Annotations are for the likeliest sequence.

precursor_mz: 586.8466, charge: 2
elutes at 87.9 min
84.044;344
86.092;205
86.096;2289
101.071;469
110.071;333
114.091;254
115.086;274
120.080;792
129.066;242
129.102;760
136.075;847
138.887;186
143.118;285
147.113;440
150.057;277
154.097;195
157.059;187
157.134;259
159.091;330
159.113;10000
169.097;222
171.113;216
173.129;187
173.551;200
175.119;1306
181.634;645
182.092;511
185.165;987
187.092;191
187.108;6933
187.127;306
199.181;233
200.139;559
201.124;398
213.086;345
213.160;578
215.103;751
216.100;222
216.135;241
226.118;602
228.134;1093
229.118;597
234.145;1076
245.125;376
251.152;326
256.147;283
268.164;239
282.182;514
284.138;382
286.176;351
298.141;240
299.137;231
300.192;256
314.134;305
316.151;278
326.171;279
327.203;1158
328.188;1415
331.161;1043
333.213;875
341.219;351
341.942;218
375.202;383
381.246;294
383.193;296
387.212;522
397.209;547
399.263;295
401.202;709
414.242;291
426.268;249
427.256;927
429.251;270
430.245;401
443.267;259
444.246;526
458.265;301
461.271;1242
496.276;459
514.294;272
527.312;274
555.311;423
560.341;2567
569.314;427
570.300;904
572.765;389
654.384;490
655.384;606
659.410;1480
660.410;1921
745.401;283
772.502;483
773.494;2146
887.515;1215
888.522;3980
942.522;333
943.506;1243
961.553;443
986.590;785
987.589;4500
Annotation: immonium Q-NH3 = 84.044 | immonium L/I = 86.096 | immonium Q = 101.071 | y1-H2O = 129.102 | y1 = 147.113 | a2 = 159.113 | b2-H2O = 169.097 | internal LV-CO = 185.165 | b2 = 187.108 | internal VQ-CO = 200.139 | internal DL-CO = 201.124 | internal LV = 213.160 | internal VD = 215.103 | y2-H2O = 216.135 | internal VQ = 228.134 | internal DL = 229.118 | y2 = 234.145 | b3-H2O = 268.164 | b3 = 286.176 | internal VVQ = 327.203 | internal VDL = 328.188 | y3 = 333.213 | b4-H2O = 383.193 | b4 = 401.202 | internal VVQV = 426.268 | internal VVDL = 427.256 | y4-H2O = 443.267 | y4-NH3 = 444.246 | y4 = 461.271 | b5-H2O = 496.276 | b5 = 514.294 | y5 = 560.341 | y6 = 659.410 | y7 = 772.502 | y8 = 887.515 | y9 = 986.590
Proposed sequence: SVVDLVVQVSK
Est. probability: 99%
Not ruled out: nothing close
Calculated monoisotopic mass: 1171.6812 Da
Explained intensity: 54%
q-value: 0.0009
Termini: one end was not made by the enzyme
Residues whose order the peaks leave open: S1-V2

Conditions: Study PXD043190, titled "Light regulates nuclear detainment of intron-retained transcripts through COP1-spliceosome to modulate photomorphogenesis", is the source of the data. Species sampled: Arabidopsis thaliana. Immunoprecipitation of tagged DCS proteins, on-bead Lys-C/trypsin digestion, StageTip cleanup; Easy-nLC 1200 with a 35 cm C18 column, 75 min gradient; Orbitrap Eclipse DDA with HCD fragmentation and ion-trap MS2. The sample: genotype: DCS3 overexpression (HA tag); treatment: immunoprecipitation bait DCS3 (HA tag). Digestion protease: trypsin. For these spectra the fragmentation method was HCD.